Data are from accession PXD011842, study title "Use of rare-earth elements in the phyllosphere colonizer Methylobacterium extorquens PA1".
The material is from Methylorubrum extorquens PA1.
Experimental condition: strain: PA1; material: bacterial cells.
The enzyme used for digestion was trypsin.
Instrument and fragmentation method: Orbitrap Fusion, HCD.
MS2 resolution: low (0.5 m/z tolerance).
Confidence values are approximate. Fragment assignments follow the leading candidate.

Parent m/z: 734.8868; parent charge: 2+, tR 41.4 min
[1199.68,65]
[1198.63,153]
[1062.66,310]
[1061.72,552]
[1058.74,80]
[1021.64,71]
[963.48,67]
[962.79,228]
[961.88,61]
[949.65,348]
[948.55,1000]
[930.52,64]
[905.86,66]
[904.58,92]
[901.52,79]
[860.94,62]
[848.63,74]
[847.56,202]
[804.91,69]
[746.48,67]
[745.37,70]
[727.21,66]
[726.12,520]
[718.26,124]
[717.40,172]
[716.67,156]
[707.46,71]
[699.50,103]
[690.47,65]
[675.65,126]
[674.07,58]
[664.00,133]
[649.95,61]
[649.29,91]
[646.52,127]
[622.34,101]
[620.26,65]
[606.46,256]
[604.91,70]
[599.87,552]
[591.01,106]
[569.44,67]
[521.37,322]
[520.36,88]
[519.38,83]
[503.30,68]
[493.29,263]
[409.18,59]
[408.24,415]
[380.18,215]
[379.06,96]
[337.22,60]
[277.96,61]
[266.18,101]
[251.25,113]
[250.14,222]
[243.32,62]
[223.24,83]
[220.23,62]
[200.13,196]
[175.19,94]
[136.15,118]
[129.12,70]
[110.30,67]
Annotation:
175.19 → y1
519.38 → y4
606.46 → y5
847.56 → y7
948.55 → y8
1061.72 → y9
1198.63 → y10
599.87 → y10²⁺
664.00 → y12²⁺
699.50 → y13²⁺
200.13 → b3
408.24 → b5
521.37 → b6
622.34 → b7
1021.64 → b11
930.52 → y8-H2O
591.01 → y10-H2O²⁺
690.47 → y13-H2O²⁺
503.30 → b6-H2O
243.32 → a4
380.18 → a5
493.29 → a6
707.46 → a8
717.40 → y6-NH3 or b8-H2O
726.12 → parent-H2O²⁺
409.18 → b5+i
848.63 → y7+i
949.65 → y8+i
1062.66 → y9+i
1199.68 → y10+i
Proposed sequence: AAGAHLTLQSASWR (confidence 0.99)
Monoisotopic mass: 1467.7583 Da; Share of listed intensity explained: 68%; Bond coverage: 11 of 13; Observed mass: 1467.759 Da; Order taken from the database: L8-Q9, S12-W13